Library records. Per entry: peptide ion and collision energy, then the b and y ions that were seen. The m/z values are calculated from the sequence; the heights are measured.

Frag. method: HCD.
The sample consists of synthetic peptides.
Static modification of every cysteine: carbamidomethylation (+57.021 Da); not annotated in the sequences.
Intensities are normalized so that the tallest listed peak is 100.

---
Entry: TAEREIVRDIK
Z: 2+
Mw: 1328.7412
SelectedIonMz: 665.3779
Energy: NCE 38
masses: [147.113, 173.092, 260.197, 302.135, 375.224, 458.236, 478.270, 514.814, 531.325, 535.783, 587.278, 592.325, 630.393, 700.362, 743.477, 799.431, 872.520]
heights: [36, 32, 25, 4, 5, 8, 12, 18, 7, 100, 10, 12, 9, 12, 10, 13, 16]
ann: ["y1", "b2", "y2", "b3", "y3", "b4", "b8²⁺", "y8²⁺", "y4", "b9²⁺", "b5", "b10²⁺", "y5", "b6", "y6", "b7", "y7"]

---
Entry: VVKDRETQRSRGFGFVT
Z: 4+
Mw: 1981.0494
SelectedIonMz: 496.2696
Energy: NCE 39
masses: [120.066, 199.144, 219.134, 442.266, 452.588, 471.595, 514.271, 520.618, 539.625, 552.613, 556.812, 570.292, 577.807, 588.648, 595.311, 598.367, 621.671, 628.331, 628.334, 692.852, 727.410, 780.424, 808.934, 882.469]
heights: [100, 11, 6, 5, 3, 2, 12, 3, 83, 4, 4, 2, 2, 45, 38, 3, 2, 34, 34, 6, 5, 2, 24, 12]
ann: ["y1", "b2", "y2", "b4", "b11³⁺", "b12³⁺", "y13³⁺", "b13³⁺", "b14³⁺", "y14³⁺", "b9²⁺", "y5", "y10²⁺", "b15³⁺", "y15³⁺", "b5", "b16³⁺", "y11²⁺", "y16³⁺", "y12²⁺", "b6", "b13²⁺", "b14²⁺", "b15²⁺"]

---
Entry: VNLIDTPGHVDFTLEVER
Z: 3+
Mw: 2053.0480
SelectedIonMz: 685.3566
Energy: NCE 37
masses: [175.119, 214.119, 304.162, 327.203, 403.230, 440.287, 532.273, 622.817, 645.357, 651.328, 699.854, 705.357, 746.404, 750.378, 807.892, 864.434, 893.473, 920.976, 1008.500, 1107.568, 1244.627, 1301.648, 1398.701, 1499.749]
heights: [27, 100, 5, 21, 13, 1, 7, 22, 10, 6, 38, 2, 15, 11, 3, 3, 33, 2, 64, 47, 7, 10, 18, 1]
ann: ["y1", "b2", "y2", "b3", "y3", "b4", "y4", "y10²⁺", "y5", "y11²⁺", "y12²⁺", "b13²⁺", "y6", "y13²⁺", "y14²⁺", "y15²⁺", "y7", "y16²⁺", "y8", "y9", "y10", "y11", "y12", "y13"]

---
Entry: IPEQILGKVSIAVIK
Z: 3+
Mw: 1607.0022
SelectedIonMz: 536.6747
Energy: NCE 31
masses: [147.113, 211.144, 260.197, 359.265, 430.302, 457.805, 468.245, 514.347, 543.386, 570.889, 581.329, 625.379, 630.419, 634.919, 694.413, 699.440, 729.487, 747.966, 879.530, 914.603, 1027.687, 1140.771, 1249.751]
heights: [35, 6, 22, 7, 8, 3, 18, 3, 5, 5, 16, 6, 27, 17, 2, 24, 16, 100, 2, 16, 7, 2, 2]
ann: ["y1", "b2", "y2", "y3", "y4", "y9²⁺", "b4", "y10²⁺", "y5", "y11²⁺", "b5", "b12²⁺", "y6", "y12²⁺", "b6", "y13²⁺", "y7", "y14²⁺", "b8", "y9", "y10", "y11", "b12"]

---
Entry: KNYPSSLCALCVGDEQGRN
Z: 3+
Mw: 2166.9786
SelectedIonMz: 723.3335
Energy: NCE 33
masses: [133.061, 136.074, 243.145, 289.162, 346.183, 395.708, 406.208, 437.704, 474.242, 475.724, 503.261, 511.242, 517.720, 567.784, 590.293, 603.284, 677.325, 718.311, 775.333, 790.409, 874.401, 950.440, 1021.477, 1034.432, 1134.561, 1147.516, 1218.553, 1294.592]
heights: [8, 7, 2, 2, 13, 2, 11, 2, 16, 3, 1, 5, 2, 2, 3, 34, 11, 17, 100, 13, 43, 8, 22, 39, 11, 8, 3, 2]
ann: ["y1", "immonium Y", "b2", "y2", "y3", "b7²⁺", "b3", "y8²⁺", "y4", "b8²⁺", "b4", "b9²⁺", "y9²⁺", "b10²⁺", "b5", "y5", "b6", "y6", "y7", "b7", "y8", "b8", "b9", "y9", "b10", "y10", "y11", "b11"]

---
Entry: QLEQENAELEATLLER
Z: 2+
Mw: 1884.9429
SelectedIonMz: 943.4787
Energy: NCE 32
masses: [175.119, 242.150, 304.162, 371.193, 417.246, 499.251, 530.330, 628.294, 631.377, 702.414, 742.337, 831.457, 942.416, 944.541, 1073.584, 1144.621, 1258.664, 1387.706, 1515.765, 1644.807, 1757.892]
heights: [36, 44, 24, 52, 33, 6, 29, 8, 35, 73, 3, 79, 3, 100, 92, 72, 93, 61, 38, 41, 2]
ann: ["y1", "b2", "y2", "b3", "y3", "b4", "y4", "b5", "y5", "y6", "b6", "y7", "b8", "y8", "y9", "y10", "y11", "y12", "y13", "y14", "y15"]

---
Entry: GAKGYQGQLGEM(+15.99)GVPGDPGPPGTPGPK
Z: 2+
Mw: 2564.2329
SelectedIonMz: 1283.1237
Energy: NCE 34
masses: [244.166, 301.187, 314.182, 398.240, 477.246, 499.287, 605.304, 653.362, 662.326, 750.414, 790.384, 807.436, 903.468, 904.489, 960.490, 1076.537, 1089.532, 1173.590, 1272.658, 1293.589, 1329.680, 1392.658, 1661.759, 1662.779]
heights: [6, 4, 4, 44, 3, 4, 6, 7, 4, 24, 5, 5, 8, 100, 1, 2, 5, 36, 1, 1, 10, 10, 7, 6]
ann: ["y2", "y3", "b4", "y4", "b5", "y5", "b6", "y7", "b7", "y8", "b8", "y9", "b9", "y10", "b10", "y12", "b11", "y13", "y14", "b13", "y15", "b14", "b17", "y18"]

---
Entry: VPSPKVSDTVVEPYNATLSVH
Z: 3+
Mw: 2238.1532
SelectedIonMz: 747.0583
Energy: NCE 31
masses: [156.077, 197.128, 255.145, 284.160, 342.177, 405.721, 452.730, 455.261, 456.245, 501.256, 505.779, 509.308, 555.314, 556.309, 565.777, 608.377, 619.835, 627.346, 695.409, 741.389, 810.436, 904.452, 911.483, 1001.505, 1010.552, 1042.549, 1109.620, 1130.548, 1229.616, 1238.663]
heights: [96, 12, 13, 8, 34, 2, 2, 26, 23, 88, 29, 9, 8, 35, 2, 10, 5, 25, 3, 39, 20, 22, 53, 100, 87, 4, 22, 16, 11, 28]
ann: ["y1", "b2", "y2", "b3", "y3", "b8²⁺", "y8²⁺", "y4", "b9²⁺", "y9²⁺", "b10²⁺", "b5", "b11²⁺", "y5", "y10²⁺", "b6", "b12²⁺", "y6", "b7", "y7", "b8", "y8", "b9", "y9", "b10", "b20²⁺", "b11", "y10", "y11", "b12"]